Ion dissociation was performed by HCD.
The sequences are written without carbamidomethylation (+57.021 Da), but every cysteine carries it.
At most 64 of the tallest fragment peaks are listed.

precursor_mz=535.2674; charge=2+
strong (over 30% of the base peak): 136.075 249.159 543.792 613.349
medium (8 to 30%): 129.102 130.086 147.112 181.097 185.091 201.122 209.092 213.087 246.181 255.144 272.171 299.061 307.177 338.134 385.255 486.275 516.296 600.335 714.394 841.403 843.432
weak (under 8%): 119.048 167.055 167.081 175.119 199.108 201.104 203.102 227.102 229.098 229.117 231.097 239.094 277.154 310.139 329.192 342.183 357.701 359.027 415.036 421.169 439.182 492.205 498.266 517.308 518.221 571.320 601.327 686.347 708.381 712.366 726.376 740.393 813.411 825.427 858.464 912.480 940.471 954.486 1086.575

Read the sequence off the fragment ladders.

Neutral mass 1068.520 Da (precursor m/z 535.2674, 2+).

The y series goes from the C-terminus, and its starting value is water plus a proton (19.018):
y1 175.119: +156.101 = R
y2 272.171: +97.052 = P
y3 385.255: +113.084 = L/I
y4 516.296: +131.041 = M
y5 613.349: +97.053 = P
y6 714.394: +101.045 = T
y7 843.432: +129.038 = E
Beyond the last y ion, up to the whole peptide (MH+): 226.10 = perhaps E + P (order unknown)

What the steps support is [gap 226.10]ETPMLPR; they leave the rest open. L stands for leucine or isoleucine, which have the same mass.

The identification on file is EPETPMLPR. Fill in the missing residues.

Gap 226.10 -> EP (226.095)
The whole peptide comes to 1068.527 Da, against 1068.520 measured.

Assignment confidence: good, 90%
Fragment annotation: [(175.119, "y1"), (199.108, "a2"), (209.092, "b2-H2O"), (227.102, "b2"), (255.144, "y2-NH3"), (272.171, "y2"), (307.177, "y5^2"), (338.134, "b3-H2O"), (342.183, "int PML"), (357.701, "y6^2"), (385.255, "y3"), (439.182, "b4-H2O"), (516.296, "y4"), (613.349, "y5"), (714.394, "y6"), (825.427, "y7-H2O"), (843.432, "y7")]